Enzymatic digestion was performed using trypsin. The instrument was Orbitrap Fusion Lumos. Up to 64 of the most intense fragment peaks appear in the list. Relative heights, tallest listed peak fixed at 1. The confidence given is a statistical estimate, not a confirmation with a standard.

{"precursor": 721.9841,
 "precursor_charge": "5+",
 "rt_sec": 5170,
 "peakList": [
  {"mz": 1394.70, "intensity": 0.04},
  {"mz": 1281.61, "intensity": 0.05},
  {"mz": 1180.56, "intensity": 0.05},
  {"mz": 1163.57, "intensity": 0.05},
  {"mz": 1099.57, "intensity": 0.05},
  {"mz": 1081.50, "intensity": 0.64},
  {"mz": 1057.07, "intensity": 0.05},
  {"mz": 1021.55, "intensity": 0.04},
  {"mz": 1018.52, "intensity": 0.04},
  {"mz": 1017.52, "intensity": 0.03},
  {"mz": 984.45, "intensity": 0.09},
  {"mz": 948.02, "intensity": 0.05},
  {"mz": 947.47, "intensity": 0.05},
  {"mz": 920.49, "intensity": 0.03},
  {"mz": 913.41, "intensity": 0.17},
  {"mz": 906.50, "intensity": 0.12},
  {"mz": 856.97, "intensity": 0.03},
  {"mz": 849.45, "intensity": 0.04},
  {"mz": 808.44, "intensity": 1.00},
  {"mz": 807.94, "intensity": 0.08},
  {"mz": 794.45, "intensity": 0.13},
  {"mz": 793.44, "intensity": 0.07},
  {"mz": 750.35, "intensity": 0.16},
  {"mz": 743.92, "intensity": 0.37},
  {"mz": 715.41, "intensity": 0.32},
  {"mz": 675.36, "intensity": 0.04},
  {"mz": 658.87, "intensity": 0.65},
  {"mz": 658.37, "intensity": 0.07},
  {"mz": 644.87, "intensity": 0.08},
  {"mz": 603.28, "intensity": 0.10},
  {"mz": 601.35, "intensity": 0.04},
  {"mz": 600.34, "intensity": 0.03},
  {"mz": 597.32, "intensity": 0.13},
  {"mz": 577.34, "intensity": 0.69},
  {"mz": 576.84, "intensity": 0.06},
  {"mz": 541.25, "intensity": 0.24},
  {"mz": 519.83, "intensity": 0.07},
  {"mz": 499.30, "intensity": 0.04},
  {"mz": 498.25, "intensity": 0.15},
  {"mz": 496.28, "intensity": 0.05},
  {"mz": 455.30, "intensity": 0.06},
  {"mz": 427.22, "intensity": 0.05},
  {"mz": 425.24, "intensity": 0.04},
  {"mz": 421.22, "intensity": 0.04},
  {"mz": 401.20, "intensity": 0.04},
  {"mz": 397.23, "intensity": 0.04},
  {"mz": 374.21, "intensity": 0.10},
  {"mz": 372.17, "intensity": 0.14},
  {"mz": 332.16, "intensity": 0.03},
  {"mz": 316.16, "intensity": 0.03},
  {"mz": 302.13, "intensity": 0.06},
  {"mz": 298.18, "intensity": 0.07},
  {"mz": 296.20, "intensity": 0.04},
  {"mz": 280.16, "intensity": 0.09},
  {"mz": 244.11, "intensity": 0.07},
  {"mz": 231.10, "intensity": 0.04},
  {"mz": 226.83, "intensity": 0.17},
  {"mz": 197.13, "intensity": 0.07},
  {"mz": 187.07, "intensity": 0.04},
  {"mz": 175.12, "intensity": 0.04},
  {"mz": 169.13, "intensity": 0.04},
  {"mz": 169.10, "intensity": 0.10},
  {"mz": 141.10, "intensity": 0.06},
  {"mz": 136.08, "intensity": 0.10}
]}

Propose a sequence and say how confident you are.
[+304.2071]-K[+304.2071]TAEDYLGEPVTEAVITVPAYFNDAQR
Confidence: 0.99

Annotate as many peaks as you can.
m/z 808.44: b9++
m/z 577.34: b5++
m/z 658.87: b6++
m/z 1081.50: y9
m/z 743.92: b8++
m/z 715.41: b7++
m/z 541.25: y9++
m/z 913.41: y7
m/z 750.35: y6
m/z 498.25: internal PVTEA
m/z 597.32: internal PVTEAV
m/z 906.50: b11++
m/z 136.08: imm(Y)
m/z 374.21: y3
m/z 603.28: y5
m/z 169.10: internal PA
m/z 280.16: internal PVT-H2O
m/z 984.45: y8
m/z 298.18: internal PVT
m/z 197.13: internal PV
m/z 519.83: b4++
m/z 302.13: internal TAE
m/z 141.10: internal PA-CO
m/z 455.30: b3++
m/z 1281.61: y11
m/z 427.22: internal EPVT
m/z 1180.56: y10
m/z 948.02: b12-H2O++
m/z 1057.07: b14++
m/z 169.13: internal PV-CO
m/z 231.10: internal TE
m/z 401.20: internal VTEA
m/z 175.12: y1
m/z 1394.70: y12
m/z 1021.55: b13++
m/z 187.07: internal GE
m/z 332.16: internal PAY
m/z 856.97: b10++